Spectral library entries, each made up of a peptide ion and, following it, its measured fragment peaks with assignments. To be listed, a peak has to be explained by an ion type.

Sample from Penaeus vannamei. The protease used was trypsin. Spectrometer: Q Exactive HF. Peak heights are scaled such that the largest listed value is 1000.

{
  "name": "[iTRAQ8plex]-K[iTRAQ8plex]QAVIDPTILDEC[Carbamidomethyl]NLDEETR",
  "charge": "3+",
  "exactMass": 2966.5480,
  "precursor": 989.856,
  "mz_array": [133.0432,175.1185,181.0970,199.1065,276.1655,369.2555,405.2057,433.2867,468.8050,518.3410,534.2487,574.8808,632.3942,649.2804,722.4449,722.9341,731.4415,737.5068,876.4089,1036.4249,1165.4574,1263.7810,1280.5024,1393.5859,1704.7664],
  "intensity_array": [57,198,67,50,113,88,52,212,444,374,195,174,1000,77,71,66,95,57,55,71,151,93,147,144,186],
  "ion": ["immonium C(cam)","y1","int PT-H2O","int PT","y2","b1++","y3","b2++","b3++","b4++","y4","b5++","b6++","y5","b8-H2O++","b8-NH3++","b8++","b1","y7","y8","y9","b6","y10","y11","y14"]
}
Estimated confidence: confident, 99%

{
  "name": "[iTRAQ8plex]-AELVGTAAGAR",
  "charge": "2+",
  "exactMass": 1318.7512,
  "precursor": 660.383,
  "mz_array": [112.0870,158.0921,175.1189,286.1496,348.2480,357.1888,376.2430,477.2906,505.2851,603.3215,618.3735,651.3688,702.3892,717.4368,815.4725,944.5136],
  "intensity_array": [104,248,1000,150,106,210,774,126,450,417,319,108,280,219,454,640],
  "ion": ["immonium R-NH3","y1-NH3","y1","y3-NH3","a1","y4-NH3","b1","a2","b2","y7","b3","parent-H2O++","y8","b4","y9","y10"]
}
Estimated confidence: confident, 98%

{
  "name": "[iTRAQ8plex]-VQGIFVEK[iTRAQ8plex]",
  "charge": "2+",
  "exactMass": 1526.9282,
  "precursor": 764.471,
  "mz_array": [376.2912,404.2778,451.3137,532.3376,562.3537,580.3593,589.3575,679.4370,702.4480,826.4990,849.5126,948.5786,996.5920,1107.6259],
  "intensity_array": [121,797,1000,261,92,161,257,101,290,193,189,110,122,94],
  "ion": ["a1","b1","y1","b2","y2-H2O","y2","b3","y3","b4","y4","b5","b6","y6","y7-NH3"]
}
Estimated confidence: confident, 99%